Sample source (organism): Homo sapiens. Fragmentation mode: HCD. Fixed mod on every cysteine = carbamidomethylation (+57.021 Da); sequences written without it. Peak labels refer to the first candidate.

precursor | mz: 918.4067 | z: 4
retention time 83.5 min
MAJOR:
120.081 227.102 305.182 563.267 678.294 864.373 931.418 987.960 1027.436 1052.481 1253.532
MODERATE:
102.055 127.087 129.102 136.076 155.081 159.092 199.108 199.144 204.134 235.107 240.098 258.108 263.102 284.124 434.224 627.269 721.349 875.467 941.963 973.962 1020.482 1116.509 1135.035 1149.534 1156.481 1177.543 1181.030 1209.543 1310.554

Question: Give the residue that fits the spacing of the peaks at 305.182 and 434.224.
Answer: Gap 129.042: glutamate (E), residue mass 129.043.

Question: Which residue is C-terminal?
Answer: Lysine, written K.

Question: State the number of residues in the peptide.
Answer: 31 residues.

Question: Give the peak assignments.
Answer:
204.13	y2
305.18	y3
434.22	y4
563.27	y5
678.29	y6
864.37	y7
1027.44	y8
1156.48	y9
1253.53	y10
627.27	y10^2+
1310.55	y11
263.10	b2
931.42	b16^2+
987.96	b17^2+
1052.48	b18^2+
1116.51	b19^2+
1181.03	b20^2+
1209.54	b21^2+
129.10	y1-H2O
235.11	a2
127.09	internal-GP-CO
155.08	internal-GP
199.11	internal-EP-CO
227.10	internal-EP
240.10	internal-EQ-H2O
258.11	internal-EQ
284.12	internal-EGP
102.06	Imm-E
120.08	Imm-F
136.08	Imm-Y
159.09	Imm-W

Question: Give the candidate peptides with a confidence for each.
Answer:
  FDSDAASQRM(+15.99)EPRAPWIEQEGPEYWDEETGK (prob. 99%)

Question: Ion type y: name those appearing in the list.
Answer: y2, y3, y4, y5, y6, y7, y8, y9, y10 and y11.